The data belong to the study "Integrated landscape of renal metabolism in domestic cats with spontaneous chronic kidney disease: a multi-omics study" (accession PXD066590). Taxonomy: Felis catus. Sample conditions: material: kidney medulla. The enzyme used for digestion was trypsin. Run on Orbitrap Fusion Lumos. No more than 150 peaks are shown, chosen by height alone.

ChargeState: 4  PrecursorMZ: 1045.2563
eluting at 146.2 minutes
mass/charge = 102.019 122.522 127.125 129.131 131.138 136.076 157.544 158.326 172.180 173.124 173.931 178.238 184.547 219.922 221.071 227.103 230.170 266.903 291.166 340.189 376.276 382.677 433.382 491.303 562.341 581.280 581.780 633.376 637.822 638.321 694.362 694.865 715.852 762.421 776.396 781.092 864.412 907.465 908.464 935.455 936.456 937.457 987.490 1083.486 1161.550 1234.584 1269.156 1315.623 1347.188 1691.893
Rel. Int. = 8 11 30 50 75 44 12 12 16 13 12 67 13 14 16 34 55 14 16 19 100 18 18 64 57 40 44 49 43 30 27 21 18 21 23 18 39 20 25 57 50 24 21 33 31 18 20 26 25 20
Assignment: RHPYFYAPELLYYAEEYK[+229.1629]GVFTEC[+57.0215]C[+57.0215]EAADK[+229.1629]
Conf.: highly likely
Mods: a TMT 6/10/11-plex tag on K18, carbamidomethylation on C24, carbamidomethylation on C25 and a TMT 6/10/11-plex tag on K30
Mass error: -1.1 ppm
Explained intensity: 67%
Bonds covered: 10 of 29
Protein: Albumin (ALB, P49064)
Protein's organism: Felis catus
Observed mass: 4176.996 Da
Order not fixed by the main ion series: R1-Y6, P8-E9, Y12-C25
Fragment annotation: reporter = 127.13, reporter = 129.13, reporter = 131.14, Imm-Y = 136.08, int PE = 227.10, cleaved tag = 230.17, int PEL = 340.19, y1 = 376.28, y2 = 491.30, y3 = 562.34, b9^2+ = 581.28, b9^2+ isotope = 581.78, y4 = 633.38, b10^2+ = 637.82, b10^2+ isotope = 638.32, b11^2+ = 694.36, b11^2+ isotope = 694.87, y5 = 762.42, b6 = 864.41, a7 = 907.47, b7 = 935.46, b7 isotope = 936.46, b7 2nd isotope = 937.46, b9 = 1161.55